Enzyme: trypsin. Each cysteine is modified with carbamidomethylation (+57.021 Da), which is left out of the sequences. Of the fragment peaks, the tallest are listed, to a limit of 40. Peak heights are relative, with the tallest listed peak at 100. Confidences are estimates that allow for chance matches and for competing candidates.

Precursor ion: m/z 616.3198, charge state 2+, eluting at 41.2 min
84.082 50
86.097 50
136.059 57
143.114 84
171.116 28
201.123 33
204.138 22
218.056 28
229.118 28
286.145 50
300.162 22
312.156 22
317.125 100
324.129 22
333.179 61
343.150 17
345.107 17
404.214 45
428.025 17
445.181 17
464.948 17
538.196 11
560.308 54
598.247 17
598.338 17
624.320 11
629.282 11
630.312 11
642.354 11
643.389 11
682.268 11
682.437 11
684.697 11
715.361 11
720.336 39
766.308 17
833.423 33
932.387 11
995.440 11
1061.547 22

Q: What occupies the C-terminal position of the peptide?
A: Lysine (K).

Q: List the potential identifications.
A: AVDLLCGVAGEK [near certain]

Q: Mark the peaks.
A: [(84.082, "Imm-K-NH3"), (86.097, "Imm-L/I"), (143.114, "a2"), (171.116, "b2"), (201.123, "internal DL-CO"), (229.118, "internal DL"), (286.145, "b3"), (317.125, "internal CGV"), (333.179, "y3"), (404.214, "y4"), (560.308, "y6"), (720.336, "y7"), (833.423, "y8"), (1061.547, "y10")]

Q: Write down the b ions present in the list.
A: b2 and b3.

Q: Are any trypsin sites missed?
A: No missed sites.